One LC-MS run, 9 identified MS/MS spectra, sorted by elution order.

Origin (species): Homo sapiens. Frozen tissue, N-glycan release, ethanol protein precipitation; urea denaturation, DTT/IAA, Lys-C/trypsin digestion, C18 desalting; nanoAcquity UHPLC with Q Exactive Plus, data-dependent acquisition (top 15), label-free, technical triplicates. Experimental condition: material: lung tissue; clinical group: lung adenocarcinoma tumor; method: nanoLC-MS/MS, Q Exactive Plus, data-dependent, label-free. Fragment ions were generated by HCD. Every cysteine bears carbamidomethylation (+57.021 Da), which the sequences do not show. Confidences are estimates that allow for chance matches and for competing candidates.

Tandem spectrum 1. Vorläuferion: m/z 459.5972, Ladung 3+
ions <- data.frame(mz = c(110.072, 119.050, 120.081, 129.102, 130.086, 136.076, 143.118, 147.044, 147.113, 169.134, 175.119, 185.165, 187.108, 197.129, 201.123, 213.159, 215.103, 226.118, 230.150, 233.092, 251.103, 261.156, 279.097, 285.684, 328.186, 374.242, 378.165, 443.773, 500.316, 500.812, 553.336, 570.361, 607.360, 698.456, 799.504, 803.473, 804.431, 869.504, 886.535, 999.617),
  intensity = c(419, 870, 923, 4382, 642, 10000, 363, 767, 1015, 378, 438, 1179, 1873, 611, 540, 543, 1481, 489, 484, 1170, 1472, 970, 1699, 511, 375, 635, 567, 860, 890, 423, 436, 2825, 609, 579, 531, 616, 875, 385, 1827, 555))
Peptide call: YDVLSTKPVLNK - 0.99
Peaks accounted for: 129.102 [y1-H2O]; 130.086 [y1-NH3]; 136.076 [Y immonium]; 147.113 [y1]; 169.134 [internal PV-CO]; 185.165 [internal VL-CO]; 187.108 [internal DV-CO]; 197.129 [internal PV]; 201.123 [internal LS]; 213.159 [internal VL]; 215.103 [internal DV]; 230.150 [internal TK]; 251.103 [a2]; 261.156 [y2]; 279.097 [b2]; 285.684 [y5(2+)]; 328.186 [internal DVL]; 374.242 [y3]; 378.165 [b3]; 443.773 [y8(2+)]; 500.316 [y9(2+)]; 553.336 [y5-NH3]; 570.361 [y5]; 607.360 [y11(2+)]; 698.456 [y6]; 799.504 [y7]; 869.504 [y8-NH3]; 886.535 [y8]; 999.617 [y9]

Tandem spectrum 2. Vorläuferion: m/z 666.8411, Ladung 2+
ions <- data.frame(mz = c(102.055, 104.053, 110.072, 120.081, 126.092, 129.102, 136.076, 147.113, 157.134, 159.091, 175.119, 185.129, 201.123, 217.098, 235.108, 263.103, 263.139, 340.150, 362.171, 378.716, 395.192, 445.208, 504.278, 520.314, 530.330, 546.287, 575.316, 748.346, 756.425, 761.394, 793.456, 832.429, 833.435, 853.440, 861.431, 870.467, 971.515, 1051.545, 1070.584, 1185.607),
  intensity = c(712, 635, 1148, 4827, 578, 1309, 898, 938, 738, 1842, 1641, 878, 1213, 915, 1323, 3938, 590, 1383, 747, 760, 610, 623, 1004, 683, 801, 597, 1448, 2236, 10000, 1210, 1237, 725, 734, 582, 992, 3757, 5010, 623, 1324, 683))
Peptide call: FN[Deamidated]VTNPEEILR - 0.99
Peaks accounted for: 102.055 [E immonium]; 120.081 [F immonium]; 175.119 [y1]; 201.123 [internal VT]; 235.108 [a2]; 263.103 [b2]; 362.171 [b3]; 378.716 [y6(2+)]; 445.208 [b4-H2O]; 530.330 [y4]; 756.425 [y6]; 853.440 [y7-NH3]; 870.467 [y7]; 971.515 [y8]; 1070.584 [y9]; 1185.607 [y10]
Likely co-fragmented peptide: LAVTTHGLPCLAWASAQAK, charge 3, m/z 665.69; its peaks: 147.113 [y1]; 185.129 [b2]; 504.278 [y5]; 575.316 [y6]; 761.394 [y7]; 793.456 [b8]; 832.429 [y8]

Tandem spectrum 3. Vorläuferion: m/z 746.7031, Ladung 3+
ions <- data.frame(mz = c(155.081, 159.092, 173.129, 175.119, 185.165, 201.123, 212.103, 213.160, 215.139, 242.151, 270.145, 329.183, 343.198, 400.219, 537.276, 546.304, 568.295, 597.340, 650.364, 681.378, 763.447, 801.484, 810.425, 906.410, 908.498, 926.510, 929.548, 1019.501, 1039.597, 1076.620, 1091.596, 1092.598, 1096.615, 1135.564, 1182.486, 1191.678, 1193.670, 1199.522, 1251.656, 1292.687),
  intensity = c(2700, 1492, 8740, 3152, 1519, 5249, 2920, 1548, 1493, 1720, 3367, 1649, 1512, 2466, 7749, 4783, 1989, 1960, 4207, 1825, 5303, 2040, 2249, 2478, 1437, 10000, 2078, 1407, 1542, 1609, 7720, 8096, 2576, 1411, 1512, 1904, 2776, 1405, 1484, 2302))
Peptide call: SLGPNSCSANGPGLYLIHGPNL - 0.90
Peaks accounted for: 155.081 [internal GP]; 173.129 [a2]; 201.123 [b2]; 212.103 [internal PN]; 343.198 [y3]; 400.219 [y4]; 537.276 [y5]; 597.340 [y11(2+)]; 650.364 [y6]; 763.447 [y7]; 926.510 [y8]; 1019.501 [y20(2+)]; 1039.597 [y9]; 1096.615 [y10]; 1182.486 [b13-NH3]; 1193.670 [y11]; 1199.522 [b13]

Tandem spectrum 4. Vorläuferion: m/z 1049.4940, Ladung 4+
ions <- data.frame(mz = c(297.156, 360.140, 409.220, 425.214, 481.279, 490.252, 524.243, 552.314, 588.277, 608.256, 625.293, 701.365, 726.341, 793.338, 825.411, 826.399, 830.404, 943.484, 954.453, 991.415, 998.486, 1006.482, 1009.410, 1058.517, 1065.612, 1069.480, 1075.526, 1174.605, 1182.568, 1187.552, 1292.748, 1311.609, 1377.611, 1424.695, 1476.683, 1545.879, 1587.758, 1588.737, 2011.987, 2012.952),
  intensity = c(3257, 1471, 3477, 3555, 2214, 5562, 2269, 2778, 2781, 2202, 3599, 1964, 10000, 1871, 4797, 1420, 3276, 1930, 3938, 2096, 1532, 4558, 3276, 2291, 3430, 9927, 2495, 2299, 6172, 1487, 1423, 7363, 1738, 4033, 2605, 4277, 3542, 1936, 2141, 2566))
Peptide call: SIYDEGQSEPLTGVFTTEEVPAQQYLEIDEVTTDSFR via the M+1 peak - 0.90
Peaks accounted for: 297.156 [internal PAQ]; 360.140 [internal TEE]; 409.220 [y3]; 425.214 [internal PAQQ]; 524.243 [y4]; 588.277 [internal PAQQY]; 608.256 [b5]; 625.293 [y5]; 701.365 [internal PAQQYL]; 726.341 [y6]; 793.338 [b7]; 825.411 [y7]; 954.453 [y8]; 1006.482 [y17(2+)]; 1009.410 [b9]; 1069.480 [y9]; 1182.568 [y10]; 1311.609 [y11]; 1377.611 [b13]; 1424.695 [y12]; 1476.683 [b14]; 1587.758 [y13]

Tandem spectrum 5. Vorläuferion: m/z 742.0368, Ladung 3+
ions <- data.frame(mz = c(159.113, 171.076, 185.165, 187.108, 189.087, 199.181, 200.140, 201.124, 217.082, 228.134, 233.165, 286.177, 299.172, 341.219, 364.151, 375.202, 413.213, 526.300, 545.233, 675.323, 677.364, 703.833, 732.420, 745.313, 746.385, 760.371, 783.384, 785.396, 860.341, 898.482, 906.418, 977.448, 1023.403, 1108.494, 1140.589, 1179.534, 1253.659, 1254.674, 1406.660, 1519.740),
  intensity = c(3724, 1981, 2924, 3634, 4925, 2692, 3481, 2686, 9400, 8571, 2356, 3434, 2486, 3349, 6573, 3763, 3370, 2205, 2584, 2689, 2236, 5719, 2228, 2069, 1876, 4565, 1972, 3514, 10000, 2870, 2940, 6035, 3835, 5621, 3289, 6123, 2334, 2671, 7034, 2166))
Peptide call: SEFLNLIGGLAMACHDSFLK via the M+1 peak - 0.90
Peaks accounted for: 189.087 [a2]; 200.140 [internal LN-CO]; 217.082 [b2]; 228.134 [internal LN]; 299.172 [internal GGLA]; 341.219 [internal LNL]; 364.151 [b3]; 375.202 [internal FLN]; 675.323 [y12(2+)]; 703.833 [y13(2+)]; 746.385 [y6]; 760.371 [y14(2+)]; 906.418 [y7]; 977.448 [y8]; 1108.494 [y9]; 1179.534 [y10]; 1406.660 [y13]; 1519.740 [y14]

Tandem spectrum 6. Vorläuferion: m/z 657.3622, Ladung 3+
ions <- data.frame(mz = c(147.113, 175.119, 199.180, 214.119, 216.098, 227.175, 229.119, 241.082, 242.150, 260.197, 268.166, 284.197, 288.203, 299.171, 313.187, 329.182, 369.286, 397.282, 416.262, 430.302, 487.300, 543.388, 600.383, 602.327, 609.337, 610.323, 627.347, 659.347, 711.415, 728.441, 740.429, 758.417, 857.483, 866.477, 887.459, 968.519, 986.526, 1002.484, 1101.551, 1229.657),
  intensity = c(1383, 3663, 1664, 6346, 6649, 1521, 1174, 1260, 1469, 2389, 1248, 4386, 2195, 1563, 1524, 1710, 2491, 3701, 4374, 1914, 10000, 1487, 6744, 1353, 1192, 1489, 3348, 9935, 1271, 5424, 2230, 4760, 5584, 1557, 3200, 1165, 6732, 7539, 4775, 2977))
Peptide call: SQIQGLIGSVEEQLAQLR via the M+1 peak - 0.90
Peaks accounted for: 175.119 [y1]; 199.180 [internal LI-CO]; 216.098 [b2]; 227.175 [internal LI]; 229.119 [internal VE]; 242.150 [internal QI]; 284.197 [internal GLI]; 288.203 [y2]; 299.171 [internal IQG]; 313.187 [internal QLA]; 329.182 [b3]; 416.262 [y3]; 487.300 [y4]; 600.383 [y5]; 609.337 [b6-H2O]; 610.323 [b6-NH3]; 627.347 [b6]; 711.415 [y6-NH3]; 728.441 [y6]; 740.429 [b7]; 857.483 [y7]; 866.477 [b9-H2O]; 968.519 [y8-H2O]; 986.526 [y8]; 1229.657 [y11]

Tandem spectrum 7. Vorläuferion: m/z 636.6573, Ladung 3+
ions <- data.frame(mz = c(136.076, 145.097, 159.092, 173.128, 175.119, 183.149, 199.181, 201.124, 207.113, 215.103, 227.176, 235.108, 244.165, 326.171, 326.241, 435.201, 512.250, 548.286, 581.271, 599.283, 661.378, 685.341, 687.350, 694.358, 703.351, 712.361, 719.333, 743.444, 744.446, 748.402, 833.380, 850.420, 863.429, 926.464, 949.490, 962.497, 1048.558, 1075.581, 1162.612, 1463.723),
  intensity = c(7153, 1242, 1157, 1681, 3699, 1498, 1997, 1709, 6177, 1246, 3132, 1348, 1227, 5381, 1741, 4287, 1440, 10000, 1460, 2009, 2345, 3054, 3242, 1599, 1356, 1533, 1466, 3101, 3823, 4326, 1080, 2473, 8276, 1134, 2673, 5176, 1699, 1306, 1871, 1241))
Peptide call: AYPLDWSIVDSILMER - 0.99
Peaks accounted for: 136.076 [Y immonium]; 159.092 [W immonium]; 173.128 [internal SI-CO]; 175.119 [y1]; 199.181 [internal IL-CO]; 201.124 [internal SI]; 207.113 [a2]; 215.103 [internal VD]; 227.176 [internal IL]; 235.108 [b2]; 326.171 [internal PLD]; 435.201 [y3]; 512.250 [internal PLDW]; 548.286 [y4]; 599.283 [internal PLDWS]; 748.402 [y6]; 833.380 [b7]; 863.429 [y7]; 962.497 [y8]; 1075.581 [y9]; 1162.612 [y10]; 1463.723 [y12]

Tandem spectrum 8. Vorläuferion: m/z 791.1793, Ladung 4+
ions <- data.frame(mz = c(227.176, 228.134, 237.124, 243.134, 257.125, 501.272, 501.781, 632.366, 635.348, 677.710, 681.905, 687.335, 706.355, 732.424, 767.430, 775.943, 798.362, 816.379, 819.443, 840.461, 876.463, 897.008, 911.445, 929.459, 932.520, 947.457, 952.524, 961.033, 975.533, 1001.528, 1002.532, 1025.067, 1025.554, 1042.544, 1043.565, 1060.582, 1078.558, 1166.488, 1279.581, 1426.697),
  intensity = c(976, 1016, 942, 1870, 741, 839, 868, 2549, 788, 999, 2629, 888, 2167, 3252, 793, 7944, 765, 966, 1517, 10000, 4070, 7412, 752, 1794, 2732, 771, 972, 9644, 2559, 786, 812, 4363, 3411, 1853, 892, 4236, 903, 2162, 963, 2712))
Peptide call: SSVDGQLELLAQGALESTVSSVGALHALRPR - 0.90
Peaks accounted for: 227.176 [internal LL]; 228.134 [internal VGA]; 243.134 [internal LE]; 257.125 [internal AQG]; 632.366 [y12(2+)]; 681.905 [y13(2+)]; 687.335 [b7]; 732.424 [y14(2+)]; 767.430 [y15-NH3(2+)]; 775.943 [y15(2+)]; 798.362 [b8-H2O]; 816.379 [b8]; 840.461 [y16(2+)]; 897.008 [y17(2+)]; 911.445 [b9-H2O]; 929.459 [b9]; 932.520 [y18(2+)]; 952.524 [y19-NH3(2+)]; 961.033 [y19(2+)]; 1025.067 [y20(2+)]; 1025.554 [y30(3+)]; 1042.544 [b10]; 1060.582 [y21(2+)]

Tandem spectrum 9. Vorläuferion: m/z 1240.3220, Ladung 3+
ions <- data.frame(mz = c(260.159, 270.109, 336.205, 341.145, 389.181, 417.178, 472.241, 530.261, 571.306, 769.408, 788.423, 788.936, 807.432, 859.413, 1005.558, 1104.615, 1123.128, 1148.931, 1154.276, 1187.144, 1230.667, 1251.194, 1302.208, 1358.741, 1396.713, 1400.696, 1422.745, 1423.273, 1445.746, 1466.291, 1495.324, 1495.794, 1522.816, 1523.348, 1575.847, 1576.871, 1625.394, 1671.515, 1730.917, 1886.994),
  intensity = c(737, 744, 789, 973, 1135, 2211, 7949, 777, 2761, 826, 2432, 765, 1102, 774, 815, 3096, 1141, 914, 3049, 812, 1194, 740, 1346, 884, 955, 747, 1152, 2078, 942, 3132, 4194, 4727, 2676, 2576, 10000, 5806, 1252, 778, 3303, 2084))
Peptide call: ASVPDGFLSELTQQLAQATGKPPQYIAVHVVPDQL via the M+1 peak - 0.90
Peaks accounted for: 260.159 [y2]; 270.109 [internal PDG]; 341.145 [internal PDQ]; 389.181 [internal PQY]; 417.178 [internal PDGF]; 472.241 [y4]; 530.261 [internal PDGFL]; 571.306 [y5]; 788.423 [y14(2+)]; 807.432 [y7]; 1123.128 [y21(2+)]; 1154.276 [y32(3+)]; 1187.144 [y22(2+)]; 1251.194 [y23(2+)]; 1422.745 [y26(2+)]; 1466.291 [y27(2+)]; 1522.816 [y28(2+)]; 1575.847 [y14]; 1730.917 [y32(2+)]